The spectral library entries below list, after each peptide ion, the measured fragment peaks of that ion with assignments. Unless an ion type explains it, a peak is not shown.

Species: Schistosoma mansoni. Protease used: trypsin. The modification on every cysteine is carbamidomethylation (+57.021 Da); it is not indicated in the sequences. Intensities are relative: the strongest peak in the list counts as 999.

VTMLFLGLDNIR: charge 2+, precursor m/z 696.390
104.053 ... 479 <Imm-M>
120.081 ... 999 <Imm-F>
171.112 ... 89 <int LG>
173.128 ... 235 <a2>
175.118 ... 382 <y1>
183.112 ... 278 <b2-H2O>
201.123 ... 336 <b2>
205.100 ... 84 <int TM-CO>
217.136 ... 180 <int ML-CO>
229.117 ... 93 <int LD>
233.094 ... 150 <int TM>
233.164 ... 143 <int LF-CO>
245.131 ... 139 <int ML>
261.158 ... 146 <int LF>
314.154 ... 333 <b3-H2O>
346.179 ... 94 <int TML>
402.244 ... 327 <y3>
517.273 ... 103 <y4>
687.378 ... 636 <y6>
800.462 ... 542 <y7>
947.526 ... 590 <y8>
1060.609 ... 213 <y9>
ID confidence: almost certain, 99%

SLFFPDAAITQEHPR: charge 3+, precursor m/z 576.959
120.081 ... 999 <Imm-F>
173.128 ... 590 <a2>
175.119 ... 670 <y1>
201.123 ... 585 <b2>
272.171 ... 184 <y2>
284.123 ... 198 <int PDA>
355.160 ... 143 <int PDAA>
767.377 ... 423 <y6>
880.465 ... 171 <y7>
951.497 ... 150 <y8>
1137.558 ... 163 <y10>
ID confidence: almost certain, 99%

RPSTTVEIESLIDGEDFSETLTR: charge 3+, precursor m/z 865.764
201.123 ... 48 <int TV>
215.138 ... 42 <int TL>
276.166 ... 62 <y2>
389.250 ... 47 <y3>
490.298 ... 156 <y4>
543.289 ... 58 <b5>
614.364 ... 41 <a6>
619.340 ... 79 <y5>
642.357 ... 178 <b6>
706.370 ... 225 <y6>
743.405 ... 76 <a7>
771.397 ... 999 <b7>
853.441 ... 426 <y7>
856.482 ... 47 <a8>
884.480 ... 404 <b8>
968.468 ... 335 <y8>
985.535 ... 68 <a9>
1013.524 ... 378 <b9>
1072.560 ... 98 <a10>
1082.545 ... 741 <b10-H2O>
1097.511 ... 101 <y9>
1100.558 ... 429 <b10>
1136.519 ... 53 <y10-H2O>
1154.531 ... 666 <y10>
1185.645 ... 250 <a11>
1195.627 ... 58 <b11-H2O>
1213.643 ... 352 <b11>
1251.541 ... 103 <y11-H2O>
1269.557 ... 841 <y11>
1298.730 ... 63 <a12>
1326.724 ... 76 <b12>
1364.624 ... 47 <y12-H2O>
1382.638 ... 324 <y12>
ID confidence: almost certain, 99%